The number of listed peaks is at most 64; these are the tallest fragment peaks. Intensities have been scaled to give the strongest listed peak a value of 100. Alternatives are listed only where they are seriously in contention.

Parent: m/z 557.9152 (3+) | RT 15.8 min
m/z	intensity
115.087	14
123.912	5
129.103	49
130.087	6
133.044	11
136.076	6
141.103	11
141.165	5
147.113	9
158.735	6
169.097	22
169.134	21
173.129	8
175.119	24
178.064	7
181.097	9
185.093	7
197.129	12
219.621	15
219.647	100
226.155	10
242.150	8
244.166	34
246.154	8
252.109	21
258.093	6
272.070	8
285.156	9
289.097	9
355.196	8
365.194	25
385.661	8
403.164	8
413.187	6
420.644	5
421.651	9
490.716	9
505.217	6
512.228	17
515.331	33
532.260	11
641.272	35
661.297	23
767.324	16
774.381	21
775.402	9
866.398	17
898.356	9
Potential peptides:
#1 NHIM[Oxidation]EPC[Carbamidomethyl]IEC[Carbamidomethyl]QPK (prob. 0.99)
Mass error: +1.4 ppm; Explained intensity: 40%; Bond coverage: 9 of 12; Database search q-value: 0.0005; Organism: Saccharomyces cerevisiae; Order not fixed by the main ion series: N1-H2, P6-C7, C10-Q11
Annotated peaks:
115.087	14	?
123.912	5	?
129.103	49	y1-H2O
130.087	6	y1-NH3
133.044	11	C(cam) immonium
136.076	6	?
141.103	11	?
141.165	5	?
147.113	9	y1
158.735	6	?
169.097	22	?
169.134	21	?
173.129	8	?
175.119	24	?
178.064	7	?
181.097	9	?
185.093	7	?
197.129	12	?
219.621	15	?
219.647	100	?
226.155	10	y2-H2O
242.150	8	?
244.166	34	y2
246.154	8	?
252.109	21	b2
258.093	6	?
272.070	8	?
285.156	9	?
289.097	9	?
355.196	8	y3-NH3
365.194	25	b3
385.661	8	?
403.164	8	int. C[Carbamidomethyl]IE
413.187	6	?
420.644	5	?
421.651	9	?
490.716	9	?
505.217	6	?
512.228	17	b4
515.331	33	?
532.260	11	y4
641.272	35	b5
661.297	23	y5
767.324	16	?
774.381	21	y6
775.402	9	?
866.398	17	?
898.356	9	b7

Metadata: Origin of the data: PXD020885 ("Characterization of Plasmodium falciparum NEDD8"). The sample was obtained from Saccharomyces cerevisiae. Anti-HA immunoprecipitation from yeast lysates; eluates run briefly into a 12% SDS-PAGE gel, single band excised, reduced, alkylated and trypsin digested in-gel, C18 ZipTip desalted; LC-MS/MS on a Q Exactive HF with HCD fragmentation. Recorded for this sample: strain: BY4741; material: anti-HA immunoprecipitate of cell lysate; genotype: rub1 deletion expressing HA-tagged yeast Rub1; treatment: anti-HA immunoprecipitation; medium: YPD; extract: in-gel tryptic digest. Digestion of the proteins employed trypsin. Measured on Q Exactive HF (HCD).